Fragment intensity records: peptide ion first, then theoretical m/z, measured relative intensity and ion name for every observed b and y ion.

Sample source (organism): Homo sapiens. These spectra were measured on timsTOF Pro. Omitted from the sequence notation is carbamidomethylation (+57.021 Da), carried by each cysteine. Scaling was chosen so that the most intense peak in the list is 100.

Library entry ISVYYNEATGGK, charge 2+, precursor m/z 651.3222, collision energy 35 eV
201.123, 13 b2+; 261.156, 9 y3+; 300.192, 8 b3+; 362.203, 30 y4+; 433.241, 31 y5+; 463.255, 8 b4+;
562.283, 22 y6+; 626.318, 6 b5+; 676.326, 61 y7+; 740.361, 7 b6+; 839.389, 100 y8+; 869.404, 5 b7+;
1002.453, 68 y9+; 1098.510, 5 b10+; 1101.521, 44 y10+; 1188.553, 31 y11+

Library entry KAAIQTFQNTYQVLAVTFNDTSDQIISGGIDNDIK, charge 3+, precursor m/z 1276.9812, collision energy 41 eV
271.176, 76 b3+; 512.319, 66 b5+; 604.294, 83 y5+; 717.378, 78 y6+; 831.421, 67 y8+; 888.986, 100 b16++;
918.453, 48 y9+; 1002.537, 39 b9+; 1031.537, 82 y10+; 1144.621, 48 y11+; 1168.584, 81 y22++; 1556.783, 9 b29++;
1606.859, 55 b14+

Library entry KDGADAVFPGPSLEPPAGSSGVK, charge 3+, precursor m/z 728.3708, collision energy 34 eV
400.219, 88 y9++; 487.215, 50 b5+; 605.325, 75 y7+; 657.320, 60 b7+; 690.362, 82 y15++; 702.378, 89 y8+;
799.431, 100 y9+; 804.389, 60 b8+; 928.473, 50 y10+; 958.463, 67 b10+; 1055.516, 9 b11+; 1142.548, 29 b12+;
1282.664, 69 y14+

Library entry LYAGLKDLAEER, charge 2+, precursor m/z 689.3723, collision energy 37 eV
277.155, 68 b2+; 304.162, 49 y2+; 405.213, 37 b4+; 433.204, 28 y3+; 504.241, 45 y4+; 617.325, 49 y5+;
732.352, 100 y6+; 761.419, 50 b7+; 860.447, 41 y7+; 874.503, 49 b8+; 973.531, 31 y8+; 1030.553, 25 y9+;
1101.590, 65 y10+; 1264.653, 27 y11+

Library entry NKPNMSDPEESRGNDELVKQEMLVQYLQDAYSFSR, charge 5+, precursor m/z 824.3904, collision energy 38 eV
496.251, 84 y4+; 659.315, 90 y5+; 845.379, 66 y7+; 957.418, 20 b17++; 973.437, 79 y8+; 1006.953, 100 b18++;
1086.521, 46 y9+

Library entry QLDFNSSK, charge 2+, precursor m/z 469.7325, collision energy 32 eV
321.177, 100 y3+; 435.220, 47 y4+; 582.288, 34 y5+; 697.315, 34 y6+; 705.320, 21 b6+

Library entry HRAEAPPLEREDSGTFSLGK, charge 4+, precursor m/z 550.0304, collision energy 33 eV
247.627, 64 b4++; 283.146, 83 b5++; 317.218, 61 y3+; 365.204, 89 b3+; 404.250, 39 y4+; 494.247, 37 b4+;
551.319, 68 y5+; 565.284, 37 b5+; 701.347, 53 b12++; 744.863, 82 b13++; 759.390, 65 b7+; 768.389, 100 y14++;
773.374, 31 b14++; 816.915, 43 y15++; 823.898, 49 b15++; 1001.516, 16 b9+; 1040.490, 57 y10+

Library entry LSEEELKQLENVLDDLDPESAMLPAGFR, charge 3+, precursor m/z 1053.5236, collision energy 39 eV
330.166, 93 b3+; 450.246, 39 y4+; 547.299, 83 y5+; 588.251, 63 b5+; 588.298, 100 y11++; 645.811, 63 y12++;
660.383, 64 y6+; 701.335, 54 b6+; 791.423, 47 y7+; 820.923, 74 b14++; 873.922, 45 y16++; 878.436, 62 b15++;
949.492, 56 y9+; 992.492, 84 b17++; 1070.573, 27 b9+; 1149.055, 52 b20++; 1175.588, 46 y11+; 1184.574, 55 b21++;
1290.615, 63 y12+; 1306.636, 16 b23++; 1525.811, 30 b13+

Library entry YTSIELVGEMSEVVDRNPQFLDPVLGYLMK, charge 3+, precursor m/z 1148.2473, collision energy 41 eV
352.150, 56 b3+; 707.361, 95 b6+; 806.429, 40 b7+; 863.451, 45 b8+; 953.498, 92 y16++; 961.962, 54 b17++;
1003.032, 100 y17++; 1123.534, 24 b10+; 1148.638, 89 y10+; 1319.156, 72 y23++